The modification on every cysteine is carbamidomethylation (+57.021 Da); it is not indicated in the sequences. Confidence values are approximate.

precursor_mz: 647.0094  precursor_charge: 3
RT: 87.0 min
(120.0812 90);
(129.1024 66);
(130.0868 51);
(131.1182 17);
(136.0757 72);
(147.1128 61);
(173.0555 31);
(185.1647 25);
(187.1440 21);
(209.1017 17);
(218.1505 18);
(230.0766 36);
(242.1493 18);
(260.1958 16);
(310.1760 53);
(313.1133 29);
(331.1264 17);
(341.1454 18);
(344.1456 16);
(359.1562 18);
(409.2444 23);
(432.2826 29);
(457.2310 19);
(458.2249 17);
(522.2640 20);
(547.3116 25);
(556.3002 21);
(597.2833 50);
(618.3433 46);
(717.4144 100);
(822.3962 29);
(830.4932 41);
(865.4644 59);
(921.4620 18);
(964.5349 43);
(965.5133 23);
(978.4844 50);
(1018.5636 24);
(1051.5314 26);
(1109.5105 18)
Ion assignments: 147.1128 -> y1; 260.1958 -> y2; 432.2826 -> y4; 547.3116 -> y5; 618.3433 -> y6; 717.4144 -> y7; 830.4932 -> y8; 1018.5636 -> y10; 597.2833 -> b6; 822.3962 -> b9; 921.4620 -> b10; 978.4844 -> b11; 1109.5105 -> b12; 129.1024 -> y1-H2O; 130.0868 -> y1-NH3; 209.1017 -> internal HA; 359.1562 -> internal ADTA
Putative peptide: GIM(+15.99)HAAPAGVGMIVADTALK [very strong]
PTMs: oxidation on M3
Calculated monoisotopic mass: 1938.0067 Da
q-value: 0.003
Stretches of unproven order: G1-A6, P7-G9, T17-A18

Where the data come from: Sample conditions: organism: Clostridium kluyveri-dominated enrichment culture; material: cell pellet; medium: mineral medium. Proteolysis: trypsin. The fragmentation method was HCD, and the measurements were made on Q Exactive.